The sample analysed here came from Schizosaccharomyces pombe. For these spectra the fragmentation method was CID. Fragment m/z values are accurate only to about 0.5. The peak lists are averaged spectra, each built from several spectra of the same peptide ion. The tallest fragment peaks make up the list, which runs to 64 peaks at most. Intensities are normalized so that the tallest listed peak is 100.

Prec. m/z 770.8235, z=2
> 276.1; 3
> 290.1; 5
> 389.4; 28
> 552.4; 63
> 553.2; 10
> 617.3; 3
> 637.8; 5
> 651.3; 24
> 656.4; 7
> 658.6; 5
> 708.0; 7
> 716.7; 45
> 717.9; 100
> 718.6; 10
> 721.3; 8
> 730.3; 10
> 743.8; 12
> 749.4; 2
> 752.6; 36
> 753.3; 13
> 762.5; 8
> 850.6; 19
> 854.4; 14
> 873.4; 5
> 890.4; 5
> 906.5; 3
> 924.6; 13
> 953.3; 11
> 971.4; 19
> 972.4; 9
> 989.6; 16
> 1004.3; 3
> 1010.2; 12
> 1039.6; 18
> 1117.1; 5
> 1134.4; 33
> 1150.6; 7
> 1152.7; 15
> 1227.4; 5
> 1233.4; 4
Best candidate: EDQEDGSEVYVDR, probability 99%
Mods: none; Formula: C62H93N17O29; Intensity explained: 41%; Protein match: RNA polymerase II subunit A C-terminal domain phosphatase (fcp1, Q9P376); Residues: 48-60; Stretches of unproven order: E1-E4, G6-E8, V11-R13
Fragment ions: y3 at 389.4, y4 at 552.4, b5 at 617.3, y5 at 651.3, b6-H2O at 656.4, y7-NH3 at 850.6, b8-NH3 at 873.4, b8 at 890.4, y8-H2O at 906.5, y8 at 924.6, b9-H2O at 971.4, b9-H2O isotope at 972.4, b9 at 989.6, y9 at 1039.6, y10-H2O at 1150.6, b10 at 1152.7